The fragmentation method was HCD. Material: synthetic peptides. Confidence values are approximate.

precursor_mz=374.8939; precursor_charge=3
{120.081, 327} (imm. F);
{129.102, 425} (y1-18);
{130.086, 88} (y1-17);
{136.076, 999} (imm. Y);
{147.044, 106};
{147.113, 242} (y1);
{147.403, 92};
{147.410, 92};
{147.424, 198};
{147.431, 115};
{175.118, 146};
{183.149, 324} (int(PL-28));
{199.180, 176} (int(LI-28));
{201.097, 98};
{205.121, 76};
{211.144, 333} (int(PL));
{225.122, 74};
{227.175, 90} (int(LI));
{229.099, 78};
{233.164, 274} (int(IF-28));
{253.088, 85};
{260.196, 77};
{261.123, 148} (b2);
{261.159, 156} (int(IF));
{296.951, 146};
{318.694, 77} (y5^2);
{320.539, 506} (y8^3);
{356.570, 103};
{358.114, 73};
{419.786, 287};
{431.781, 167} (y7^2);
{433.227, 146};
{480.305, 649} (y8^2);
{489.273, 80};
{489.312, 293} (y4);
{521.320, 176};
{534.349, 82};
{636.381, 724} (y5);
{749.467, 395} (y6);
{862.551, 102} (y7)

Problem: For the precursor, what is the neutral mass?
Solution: Neutral mass: 1121.660 Da; formula: (m/z − 1.00728) × 3.

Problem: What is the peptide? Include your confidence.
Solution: YPLIFSRVK
Conf.: very strong